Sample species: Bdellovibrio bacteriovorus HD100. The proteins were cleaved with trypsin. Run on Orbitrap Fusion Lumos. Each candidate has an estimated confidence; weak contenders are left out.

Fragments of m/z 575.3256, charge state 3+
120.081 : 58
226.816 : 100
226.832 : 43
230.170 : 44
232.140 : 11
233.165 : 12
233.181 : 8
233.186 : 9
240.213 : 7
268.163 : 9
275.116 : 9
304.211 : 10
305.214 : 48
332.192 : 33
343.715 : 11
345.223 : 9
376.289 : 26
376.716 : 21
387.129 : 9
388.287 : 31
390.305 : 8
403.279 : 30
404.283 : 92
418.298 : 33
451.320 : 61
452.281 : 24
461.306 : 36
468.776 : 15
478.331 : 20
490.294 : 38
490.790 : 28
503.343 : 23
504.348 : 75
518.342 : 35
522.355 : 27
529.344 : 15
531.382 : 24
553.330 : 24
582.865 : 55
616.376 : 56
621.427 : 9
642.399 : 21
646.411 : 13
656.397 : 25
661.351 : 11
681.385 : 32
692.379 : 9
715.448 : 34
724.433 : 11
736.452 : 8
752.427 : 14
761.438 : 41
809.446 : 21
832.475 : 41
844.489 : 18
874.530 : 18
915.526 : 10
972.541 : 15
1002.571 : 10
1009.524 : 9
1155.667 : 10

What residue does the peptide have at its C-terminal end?
It is arginine (R).

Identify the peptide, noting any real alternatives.
[+304.2071]-FTQAGAEVSALLGR
ID confidence: very strong, 99%

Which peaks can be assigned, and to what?
232.140 → y2
345.223 → y3
529.344 → y5
616.376 → y6
715.448 → y7
844.489 → y8
915.526 → y9
972.541 → y10
452.281 → b1
553.330 → b2
681.385 → b3
752.427 → b4
809.446 → b5
1009.524 → b7
724.433 → a4
120.081 → imm(F)
305.214 → cleaved tag

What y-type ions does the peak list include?
y2, y3, y5, y6, y7, y8, y9 and y10.

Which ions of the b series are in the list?
b1, b2, b3, b4, b5 and b7.

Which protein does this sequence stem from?
ATP synthase subunit beta (atpD, Q6MGM7), residues 254 to 267.

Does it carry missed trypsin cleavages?
No site was missed.